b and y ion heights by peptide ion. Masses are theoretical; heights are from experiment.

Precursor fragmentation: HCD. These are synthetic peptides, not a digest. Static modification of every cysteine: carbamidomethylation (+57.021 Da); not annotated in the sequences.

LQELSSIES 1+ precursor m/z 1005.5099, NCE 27
- MZ=900.467, height=8, assignment=b8
- MZ=771.425, height=14, assignment=b7
- MZ=764.367, height=5, assignment=y7
- MZ=658.341, height=26, assignment=b6
- MZ=635.325, height=7, assignment=y6
- MZ=571.309, height=20, assignment=b5
- MZ=522.241, height=5, assignment=y5
- MZ=484.277, height=48, assignment=b4
- MZ=435.209, height=2, assignment=y4
- MZ=371.193, height=100, assignment=b3
- MZ=348.177, height=3, assignment=y3
- MZ=242.150, height=46, assignment=b2
- MZ=235.092, height=4, assignment=y2

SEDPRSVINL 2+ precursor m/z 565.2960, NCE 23
- MZ=998.490, height=27, assignment=b9
- MZ=913.510, height=31, assignment=y8
- MZ=884.447, height=100, assignment=b8
- MZ=798.483, height=41, assignment=y7
- MZ=771.363, height=30, assignment=b7
- MZ=672.295, height=2, assignment=b6
- MZ=585.263, height=3, assignment=b5
- MZ=499.749, height=48, assignment=b9^2+
- MZ=457.259, height=2, assignment=y8^2+
- MZ=442.727, height=8, assignment=b8^2+
- MZ=399.745, height=2, assignment=y7^2+
- MZ=386.185, height=4, assignment=b7^2+
- MZ=359.229, height=9, assignment=y3
- MZ=332.109, height=24, assignment=b3
- MZ=246.145, height=63, assignment=y2
- MZ=217.082, height=37, assignment=b2
- MZ=132.102, height=14, assignment=y1

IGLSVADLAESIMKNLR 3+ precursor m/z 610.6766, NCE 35
- MZ=1360.725, height=17, assignment=y12
- MZ=1289.688, height=15, assignment=y11
- MZ=1174.661, height=14, assignment=y10
- MZ=1061.577, height=47, assignment=y9
- MZ=990.540, height=43, assignment=y8
- MZ=969.525, height=2, assignment=b10
- MZ=861.497, height=43, assignment=y7
- MZ=858.969, height=53, assignment=y16^2+
- MZ=830.459, height=15, assignment=y15^2+
- MZ=773.917, height=83, assignment=y14^2+
- MZ=730.401, height=49, assignment=y13^2+
- MZ=680.866, height=100, assignment=y12^2+
- MZ=661.381, height=29, assignment=y5
- MZ=656.361, height=4, assignment=b7
- MZ=645.348, height=39, assignment=y11^2+
- MZ=587.834, height=36, assignment=y10^2+
- MZ=531.292, height=20, assignment=y9^2+
- MZ=530.341, height=22, assignment=y4
- MZ=495.774, height=8, assignment=y8^2+
- MZ=431.252, height=9, assignment=y7^2+
- MZ=402.246, height=20, assignment=y3
- MZ=288.203, height=13, assignment=y2
- MZ=284.197, height=30, assignment=b3
- MZ=175.119, height=32, assignment=y1
- MZ=171.113, height=56, assignment=b2

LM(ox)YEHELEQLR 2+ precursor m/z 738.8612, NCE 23
- MZ=1216.596, height=86, assignment=y9
- MZ=1061.461, height=22, assignment=b8
- MZ=1053.532, height=41, assignment=y8
- MZ=924.490, height=100, assignment=y7
- MZ=819.334, height=22, assignment=b6
- MZ=787.431, height=49, assignment=y6
- MZ=690.292, height=26, assignment=b5
- MZ=682.319, height=47, assignment=y10^2+
- MZ=658.388, height=34, assignment=y5
- MZ=608.801, height=90, assignment=y9^2+
- MZ=553.233, height=14, assignment=b4
- MZ=545.304, height=34, assignment=y4
- MZ=527.270, height=9, assignment=y8^2+
- MZ=462.749, height=13, assignment=y7^2+
- MZ=424.190, height=27, assignment=b3
- MZ=416.262, height=35, assignment=y3
- MZ=288.203, height=10, assignment=y2
- MZ=261.127, height=59, assignment=b2
- MZ=175.119, height=30, assignment=y1

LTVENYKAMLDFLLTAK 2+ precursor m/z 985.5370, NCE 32
- MZ=1656.867, height=20, assignment=y14
- MZ=1538.792, height=14, assignment=b13
- MZ=1527.824, height=15, assignment=y13
- MZ=1425.708, height=34, assignment=b12
- MZ=1413.781, height=36, assignment=y12
- MZ=1278.640, height=31, assignment=b11
- MZ=1250.718, height=77, assignment=y11
- MZ=1163.613, height=14, assignment=b10
- MZ=1122.623, height=100, assignment=y10
- MZ=1051.586, height=53, assignment=y9
- MZ=1050.529, height=17, assignment=b9
- MZ=928.995, height=21, assignment=y16^2+
- MZ=920.545, height=32, assignment=y8
- MZ=919.488, height=27, assignment=b8
- MZ=878.471, height=45, assignment=y15^2+
- MZ=807.461, height=20, assignment=y7
- MZ=764.416, height=20, assignment=y13^2+
- MZ=720.356, height=35, assignment=b6
- MZ=713.358, height=24, assignment=b12^2+
- MZ=692.434, height=38, assignment=y6
- MZ=639.824, height=29, assignment=b11^2+
- MZ=557.293, height=12, assignment=b5
- MZ=545.366, height=21, assignment=y5
- MZ=443.250, height=13, assignment=b4
- MZ=432.282, height=53, assignment=y4
- MZ=319.198, height=93, assignment=y3
- MZ=218.150, height=49, assignment=y2
- MZ=215.139, height=55, assignment=b2
- MZ=147.113, height=75, assignment=y1

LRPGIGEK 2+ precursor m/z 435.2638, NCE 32
- MZ=723.415, height=96, assignment=b7
- MZ=600.335, height=82, assignment=y6
- MZ=594.372, height=59, assignment=b6
- MZ=537.351, height=26, assignment=b5
- MZ=378.722, height=12, assignment=y7^2+
- MZ=333.177, height=25, assignment=y3
- MZ=270.192, height=48, assignment=b2
- MZ=147.113, height=100, assignment=y1

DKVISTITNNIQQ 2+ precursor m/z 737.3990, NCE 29
- MZ=1327.722, height=22, assignment=b12
- MZ=1199.663, height=49, assignment=b11
- MZ=1131.600, height=2, assignment=y10
- MZ=1086.579, height=53, assignment=b10
- MZ=1018.516, height=5, assignment=y9
- MZ=972.536, height=14, assignment=b9
- MZ=858.493, height=13, assignment=b8
- MZ=830.437, height=6, assignment=y7
- MZ=757.445, height=38, assignment=b7
- MZ=717.353, height=18, assignment=y6
- MZ=644.361, height=20, assignment=b6
- MZ=616.305, height=3, assignment=y5
- MZ=600.335, height=11, assignment=b11^2+
- MZ=543.793, height=25, assignment=b10^2+
- MZ=543.314, height=16, assignment=b5
- MZ=502.262, height=7, assignment=y4
- MZ=486.772, height=2, assignment=b9^2+
- MZ=456.282, height=70, assignment=b4
- MZ=388.219, height=9, assignment=y3
- MZ=379.226, height=1, assignment=b7^2+
- MZ=343.198, height=34, assignment=b3
- MZ=275.135, height=100, assignment=y2
- MZ=244.129, height=26, assignment=b2
- MZ=147.076, height=95, assignment=y1

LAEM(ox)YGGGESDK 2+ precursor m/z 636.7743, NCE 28
- MZ=1159.457, height=22, assignment=y11
- MZ=1126.436, height=2, assignment=b11
- MZ=1088.420, height=34, assignment=y10
- MZ=959.378, height=37, assignment=y9
- MZ=924.377, height=2, assignment=b9
- MZ=812.342, height=92, assignment=y8
- MZ=795.334, height=2, assignment=b8
- MZ=681.291, height=2, assignment=b6
- MZ=649.279, height=100, assignment=y7
- MZ=624.270, height=6, assignment=b5
- MZ=592.257, height=27, assignment=y6
- MZ=580.232, height=17, assignment=y11^2+
- MZ=544.714, height=22, assignment=y10^2+
- MZ=535.236, height=12, assignment=y5
- MZ=480.192, height=16, assignment=y9^2+
- MZ=478.214, height=4, assignment=y4
- MZ=461.206, height=17, assignment=b4
- MZ=406.675, height=7, assignment=y8^2+
- MZ=349.172, height=17, assignment=y3
- MZ=314.171, height=25, assignment=b3
- MZ=262.140, height=7, assignment=y2
- MZ=185.128, height=47, assignment=b2
- MZ=147.113, height=6, assignment=y1

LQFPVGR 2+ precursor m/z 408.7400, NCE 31
- MZ=703.389, height=14, assignment=y6
- MZ=575.330, height=100, assignment=y5
- MZ=428.262, height=74, assignment=y4
- MZ=389.218, height=2, assignment=b3
- MZ=331.209, height=6, assignment=y3
- MZ=288.169, height=2, assignment=y5^2+
- MZ=242.150, height=37, assignment=b2
- MZ=232.140, height=7, assignment=y2
- MZ=214.634, height=12, assignment=y4^2+
- MZ=175.119, height=8, assignment=y1

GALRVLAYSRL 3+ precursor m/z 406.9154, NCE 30
- MZ=821.488, height=6, assignment=y7
- MZ=722.420, height=10, assignment=y6
- MZ=681.441, height=19, assignment=b7
- MZ=610.404, height=16, assignment=b6
- MZ=609.336, height=86, assignment=y5
- MZ=581.359, height=5, assignment=y10^2+
- MZ=545.840, height=100, assignment=y9^2+
- MZ=538.298, height=76, assignment=y4
- MZ=497.319, height=34, assignment=b5
- MZ=489.298, height=52, assignment=y8^2+
- MZ=398.251, height=37, assignment=b4
- MZ=375.235, height=46, assignment=y3
- MZ=305.705, height=3, assignment=b6^2+
- MZ=288.203, height=5, assignment=y2
- MZ=269.653, height=7, assignment=y4^2+
- MZ=249.163, height=3, assignment=b5^2+
- MZ=242.150, height=3, assignment=b3
- MZ=199.629, height=9, assignment=b4^2+
- MZ=132.102, height=5, assignment=y1
- MZ=129.066, height=11, assignment=b2

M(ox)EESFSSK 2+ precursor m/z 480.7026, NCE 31
- MZ=813.362, height=39, assignment=y7
- MZ=684.320, height=100, assignment=y6
- MZ=555.277, height=92, assignment=y5
- MZ=468.245, height=35, assignment=y4
- MZ=406.128, height=19, assignment=b3
- MZ=321.177, height=72, assignment=y3
- MZ=277.085, height=30, assignment=b2
- MZ=234.145, height=54, assignment=y2
- MZ=147.113, height=52, assignment=y1

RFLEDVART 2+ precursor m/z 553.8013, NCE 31
- MZ=950.494, height=30, assignment=y8
- MZ=831.436, height=26, assignment=b7
- MZ=803.426, height=25, assignment=y7
- MZ=760.399, height=28, assignment=b6
- MZ=690.342, height=9, assignment=y6
- MZ=661.330, height=100, assignment=b5
- MZ=561.299, height=13, assignment=y5
- MZ=546.303, height=16, assignment=b4
- MZ=494.272, height=42, assignment=b8^2+
- MZ=446.272, height=84, assignment=y4
- MZ=417.261, height=6, assignment=b3
- MZ=120.066, height=24, assignment=y1

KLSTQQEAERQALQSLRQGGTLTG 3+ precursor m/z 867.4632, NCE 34
- MZ=1301.717, height=4, assignment=y13
- MZ=1236.644, height=43, assignment=y23^2+
- MZ=1180.102, height=100, assignment=y22^2+
- MZ=1171.607, height=17, assignment=b10
- MZ=1156.109, height=4, assignment=b21^2+
- MZ=1136.586, height=26, assignment=y21^2+
- MZ=1117.596, height=10, assignment=y11
- MZ=1086.062, height=19, assignment=y20^2+
- MZ=1077.075, height=3, assignment=b19^2+
- MZ=1022.033, height=22, assignment=y19^2+
- MZ=989.537, height=10, assignment=y10
- MZ=958.003, height=12, assignment=y18^2+
- MZ=893.482, height=23, assignment=y17^2+
- MZ=857.963, height=3, assignment=y16^2+
- MZ=815.426, height=4, assignment=b7
- MZ=806.426, height=3, assignment=b14^2+
- MZ=793.442, height=14, assignment=y15^2+
- MZ=789.421, height=4, assignment=y8
- MZ=742.397, height=3, assignment=b13^2+
- MZ=685.855, height=6, assignment=b12^2+
- MZ=633.320, height=3, assignment=y7
- MZ=586.307, height=4, assignment=b10^2+
- MZ=558.325, height=1, assignment=b5
- MZ=329.218, height=6, assignment=b3
- MZ=242.186, height=19, assignment=b2
- MZ=177.087, height=25, assignment=y2

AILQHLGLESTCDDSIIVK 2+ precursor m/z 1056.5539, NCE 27
- MZ=1686.837, height=21, assignment=y15
- MZ=1553.726, height=33, assignment=b14
- MZ=1549.778, height=48, assignment=y14
- MZ=1436.694, height=100, assignment=y13
- MZ=1379.672, height=20, assignment=y12
- MZ=1266.588, height=58, assignment=y11
- MZ=1137.546, height=49, assignment=y10
- MZ=983.501, height=14, assignment=b18^2+
- MZ=975.562, height=34, assignment=b9
- MZ=964.493, height=64, assignment=y17^2+
- MZ=877.425, height=29, assignment=b16^2+
- MZ=846.520, height=29, assignment=b8
- MZ=843.922, height=70, assignment=y15^2+
- MZ=820.883, height=46, assignment=b15^2+
- MZ=676.414, height=91, assignment=b6
- MZ=674.408, height=20, assignment=y6
- MZ=563.330, height=66, assignment=b5
- MZ=559.381, height=30, assignment=y5
- MZ=359.265, height=47, assignment=y3
- MZ=246.181, height=44, assignment=y2
- MZ=185.128, height=15, assignment=b2
- MZ=147.113, height=29, assignment=y1